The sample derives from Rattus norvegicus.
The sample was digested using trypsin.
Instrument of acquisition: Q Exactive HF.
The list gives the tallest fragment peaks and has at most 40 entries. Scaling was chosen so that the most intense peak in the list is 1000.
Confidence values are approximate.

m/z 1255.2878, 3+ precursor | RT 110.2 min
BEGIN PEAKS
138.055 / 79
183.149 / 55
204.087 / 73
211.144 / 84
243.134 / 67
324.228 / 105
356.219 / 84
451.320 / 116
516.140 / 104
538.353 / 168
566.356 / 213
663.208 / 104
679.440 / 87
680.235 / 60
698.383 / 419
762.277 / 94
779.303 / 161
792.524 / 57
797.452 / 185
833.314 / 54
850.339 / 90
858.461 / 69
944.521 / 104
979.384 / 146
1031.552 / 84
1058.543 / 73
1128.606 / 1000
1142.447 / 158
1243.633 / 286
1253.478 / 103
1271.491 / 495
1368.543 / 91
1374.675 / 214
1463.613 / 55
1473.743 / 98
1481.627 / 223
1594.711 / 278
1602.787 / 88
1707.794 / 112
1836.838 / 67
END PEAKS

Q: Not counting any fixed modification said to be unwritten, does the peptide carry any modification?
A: Yes, namely carbamidomethylation on C2, carbamidomethylation on C27 and a TMTpro tag on K29.

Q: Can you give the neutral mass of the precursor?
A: The expression (m/z − 1.00728) × 3 evaluates to 3762.842 Da.

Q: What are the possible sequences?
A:
#1 QC(+57.02)DEFVAEYEPLLLEILVEVMDPSFVC(+57.02)SK(+304.21) | 0.99

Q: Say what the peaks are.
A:
mz,ion
183.149,int PL-CO
211.144,int PL
243.134,int LE
324.228,int PLL
356.219,int LLE
451.320,y1
516.140,b4-NH3
538.353,y2
566.356,int PLLLE
663.208,b5-NH3
679.440,int PLLLEI
680.235,b5
698.383,y3
762.277,b6-NH3
779.303,b6
797.452,y4
833.314,b7-NH3
850.339,b7
944.521,y5
979.384,b8
1031.552,y6
1128.606,y7
1142.447,b9
1243.633,y8
1253.478,b10-H2O
1271.491,b10
1368.543,b11
1374.675,y9
1463.613,b12-H2O
1473.743,y10
1481.627,b12
1594.711,b13
1602.787,y11
1707.794,b14
1836.838,b15

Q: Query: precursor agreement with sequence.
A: A theoretical m/z of 1255.2875 puts the error at +0.2 ppm.

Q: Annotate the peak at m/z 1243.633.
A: m/z 1243.633 is due to y8, that is, the last 8 residues (DPSFVCSK), charge 1+.